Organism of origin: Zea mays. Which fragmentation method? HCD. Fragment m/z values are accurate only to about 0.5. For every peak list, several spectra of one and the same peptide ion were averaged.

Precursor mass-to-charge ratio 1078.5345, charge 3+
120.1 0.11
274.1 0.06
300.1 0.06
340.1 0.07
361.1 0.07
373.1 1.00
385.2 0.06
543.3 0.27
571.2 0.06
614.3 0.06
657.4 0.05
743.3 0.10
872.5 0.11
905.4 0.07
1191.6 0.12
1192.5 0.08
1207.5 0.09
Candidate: SSADYIGM[Oxidation]LATVMNAIFLQATM[Oxidation]ESIGIPTR (30%); else SSADYIGMLATVM[Oxidation]NAIFLQATM[Oxidation]ESIGIPTR (20%)
These differ only in where the modification sits.
Fragment ions under the best match: 120.1 (imm(F)), 361.1 (b_4), 373.1 (y_3), 543.3 (y_5), 743.3 (y_7), 872.5 (y_8), 1191.6 (y_11), 1192.5 (y_11 isotope), 1207.5 (b_12-H2O)